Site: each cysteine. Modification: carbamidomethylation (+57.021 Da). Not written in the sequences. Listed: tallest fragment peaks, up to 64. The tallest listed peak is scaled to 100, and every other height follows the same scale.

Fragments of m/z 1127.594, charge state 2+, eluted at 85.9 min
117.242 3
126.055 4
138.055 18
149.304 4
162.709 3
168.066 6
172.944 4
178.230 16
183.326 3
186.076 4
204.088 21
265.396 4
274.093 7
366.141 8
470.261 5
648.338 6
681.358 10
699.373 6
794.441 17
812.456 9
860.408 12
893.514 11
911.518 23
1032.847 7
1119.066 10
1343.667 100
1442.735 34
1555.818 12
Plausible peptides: {"PATLSQTIVPICLPDSGLSER": "highly likely"}
Chemical formula: C97H164N26O33S; Stretches of unproven order: P1-S5, Q6-T7, P10-L13, P14-D15, S16-R21
Interpreted peaks: 648.338: y6, 860.408: y8, 1343.667: y12, 1442.735: y13, 1555.818: y14, 470.261: b5, 699.373: b7, 812.456: b8, 911.518: b9, 681.358: b7-H2O, 794.441: b8-H2O, 893.514: b9-H2O, 1119.066: precursor-NH3++

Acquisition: Digestion of the proteins employed trypsin. Acquired on Orbitrap Fusion Lumos with HCD.